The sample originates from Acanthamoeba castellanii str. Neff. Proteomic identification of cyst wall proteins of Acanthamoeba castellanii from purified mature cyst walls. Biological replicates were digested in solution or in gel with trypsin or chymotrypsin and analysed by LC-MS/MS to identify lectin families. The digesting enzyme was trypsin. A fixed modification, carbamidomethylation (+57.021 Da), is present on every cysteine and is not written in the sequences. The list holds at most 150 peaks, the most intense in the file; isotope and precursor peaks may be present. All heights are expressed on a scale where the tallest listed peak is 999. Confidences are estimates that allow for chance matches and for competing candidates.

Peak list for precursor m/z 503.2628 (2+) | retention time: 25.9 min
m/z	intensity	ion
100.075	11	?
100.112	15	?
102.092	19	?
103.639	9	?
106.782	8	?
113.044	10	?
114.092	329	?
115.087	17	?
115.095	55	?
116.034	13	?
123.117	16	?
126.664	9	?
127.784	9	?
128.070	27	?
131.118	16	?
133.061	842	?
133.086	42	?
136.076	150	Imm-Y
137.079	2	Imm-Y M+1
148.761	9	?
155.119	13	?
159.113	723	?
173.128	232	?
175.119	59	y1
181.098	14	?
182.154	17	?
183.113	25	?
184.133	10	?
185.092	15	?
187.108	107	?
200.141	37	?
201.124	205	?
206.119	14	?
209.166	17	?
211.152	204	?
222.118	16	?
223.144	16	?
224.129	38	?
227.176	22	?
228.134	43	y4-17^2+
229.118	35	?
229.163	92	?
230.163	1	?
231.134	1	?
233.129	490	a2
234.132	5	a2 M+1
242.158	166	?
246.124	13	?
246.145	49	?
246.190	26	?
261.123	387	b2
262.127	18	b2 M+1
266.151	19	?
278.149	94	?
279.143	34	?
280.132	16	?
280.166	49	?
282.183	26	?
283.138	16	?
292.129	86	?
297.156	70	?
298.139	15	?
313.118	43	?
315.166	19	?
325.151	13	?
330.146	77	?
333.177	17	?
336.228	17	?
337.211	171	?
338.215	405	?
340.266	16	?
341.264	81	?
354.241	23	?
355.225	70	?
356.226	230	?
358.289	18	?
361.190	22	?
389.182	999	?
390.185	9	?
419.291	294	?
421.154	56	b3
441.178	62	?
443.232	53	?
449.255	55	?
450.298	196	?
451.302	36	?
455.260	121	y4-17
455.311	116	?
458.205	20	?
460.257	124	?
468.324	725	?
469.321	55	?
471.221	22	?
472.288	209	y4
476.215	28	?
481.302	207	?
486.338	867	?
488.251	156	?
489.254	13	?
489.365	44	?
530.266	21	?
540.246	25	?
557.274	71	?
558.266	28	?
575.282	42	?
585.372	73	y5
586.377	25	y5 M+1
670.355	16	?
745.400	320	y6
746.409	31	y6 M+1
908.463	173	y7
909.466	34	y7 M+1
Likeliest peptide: PYCIPSLR
Assignment confidence: very strong, 98%
Modified residues: only the fixed ones
Molecular formula: C45H72N12O12S
Precursor error: -0.3 ppm
Matched intensity: 19%
From protein: Twinarginine translocation pathway protein, putative (ACA1_068450, L8HFQ2)
Residues: 361-368
Species: Acanthamoeba castellanii
Neutral mass: 1004.511 Da